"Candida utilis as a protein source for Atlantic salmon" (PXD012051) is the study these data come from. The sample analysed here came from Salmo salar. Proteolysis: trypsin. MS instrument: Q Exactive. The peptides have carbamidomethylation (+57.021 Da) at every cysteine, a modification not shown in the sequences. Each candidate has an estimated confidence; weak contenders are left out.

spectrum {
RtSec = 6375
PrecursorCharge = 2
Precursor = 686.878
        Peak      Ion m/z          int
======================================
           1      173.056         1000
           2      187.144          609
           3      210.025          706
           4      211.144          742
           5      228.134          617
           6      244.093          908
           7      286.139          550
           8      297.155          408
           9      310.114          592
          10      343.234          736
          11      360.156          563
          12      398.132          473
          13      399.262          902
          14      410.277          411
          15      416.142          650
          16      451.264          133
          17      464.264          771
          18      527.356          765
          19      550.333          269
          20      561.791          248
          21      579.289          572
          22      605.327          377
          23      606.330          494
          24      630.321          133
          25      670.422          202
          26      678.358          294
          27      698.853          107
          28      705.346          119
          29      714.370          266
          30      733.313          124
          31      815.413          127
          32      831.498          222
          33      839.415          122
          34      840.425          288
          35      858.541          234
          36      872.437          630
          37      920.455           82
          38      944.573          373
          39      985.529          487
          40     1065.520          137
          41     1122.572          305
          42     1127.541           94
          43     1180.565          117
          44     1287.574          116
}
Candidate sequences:
#1 DGAGDVAFIKPLAV 99%
Calculated mass: 1371.7398 Da | Matched intensity: 35% | Backbone bonds with an ion: 7 of 13 | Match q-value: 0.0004 | Observed mass: 1371.741 Da | Order not fixed by the main ion series: D1-G2, G4-D5, A7-F8, P11-V14
Marked peaks:
173.056	b2
244.093	b3
286.139	int DVA
398.132	b5-H2O
399.262	y4
410.277	int KPLA
416.142	b5
527.356	y5
678.358	precursor-NH3²⁺
733.313	b8
858.541	y8